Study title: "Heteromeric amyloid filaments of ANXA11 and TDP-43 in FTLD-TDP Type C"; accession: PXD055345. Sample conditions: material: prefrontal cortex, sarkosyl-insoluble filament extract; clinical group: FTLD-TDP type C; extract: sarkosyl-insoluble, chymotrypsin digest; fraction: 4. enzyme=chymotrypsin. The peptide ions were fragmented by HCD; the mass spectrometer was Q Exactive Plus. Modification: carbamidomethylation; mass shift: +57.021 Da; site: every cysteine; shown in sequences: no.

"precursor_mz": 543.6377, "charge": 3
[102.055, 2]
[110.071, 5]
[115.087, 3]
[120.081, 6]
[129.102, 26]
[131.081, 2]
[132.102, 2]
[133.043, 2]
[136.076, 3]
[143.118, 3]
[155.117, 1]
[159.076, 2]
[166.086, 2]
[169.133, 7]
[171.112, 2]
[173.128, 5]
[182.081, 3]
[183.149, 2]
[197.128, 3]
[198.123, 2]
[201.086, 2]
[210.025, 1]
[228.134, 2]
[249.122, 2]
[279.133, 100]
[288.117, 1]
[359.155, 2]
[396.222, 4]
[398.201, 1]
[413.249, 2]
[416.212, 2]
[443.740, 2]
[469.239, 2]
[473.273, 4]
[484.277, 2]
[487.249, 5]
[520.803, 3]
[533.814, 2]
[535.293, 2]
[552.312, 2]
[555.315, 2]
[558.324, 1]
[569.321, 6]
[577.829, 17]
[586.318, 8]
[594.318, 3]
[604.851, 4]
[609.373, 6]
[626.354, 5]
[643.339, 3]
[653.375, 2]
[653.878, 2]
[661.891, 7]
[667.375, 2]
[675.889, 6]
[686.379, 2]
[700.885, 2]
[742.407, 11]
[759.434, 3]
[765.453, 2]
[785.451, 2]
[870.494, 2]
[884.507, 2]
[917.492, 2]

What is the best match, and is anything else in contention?
KSAEAVGVKIGNPVPY
Probability: 0.99

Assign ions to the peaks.
y_1 +Y 182.081; y_2 +P 279.133; b_4 416.212; b_5 +A 487.249; b_6 +V 586.318; b_7 +G 643.339; b_8 +V 742.407; b_9 +K 870.494; b_11++ +IG 520.803; b_12++ +N 577.829; b_13++ +P 626.354; b_14++ +V 675.889; b_2-H2O 198.123; b_4-H2O 398.201; b_5-H2O 469.239; b_14-NH3++ 667.375; a_6 558.324; internal SA-CO 131.081; internal AV-CO 143.118; internal SA 159.076; internal PV-CO 169.133; internal AV 171.112; internal PV 197.128; internal AE 201.086; internal AVG 228.134; internal SAE 288.117; internal SAEA 359.155; internal KIGN 413.249; Imm-E 102.055; Imm-Y 136.076

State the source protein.
Replication protein A 70 kDa DNA-binding subunit (RPA1, P27694), residues 103 to 118.

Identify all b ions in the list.
b4, b5, b6, b7, b8, b9, b11, b12, b13 and b14.

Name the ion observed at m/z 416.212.
The annotation at m/z 416.212 is b_4, which stands for the first 4 residues (KSAE), charge 1+.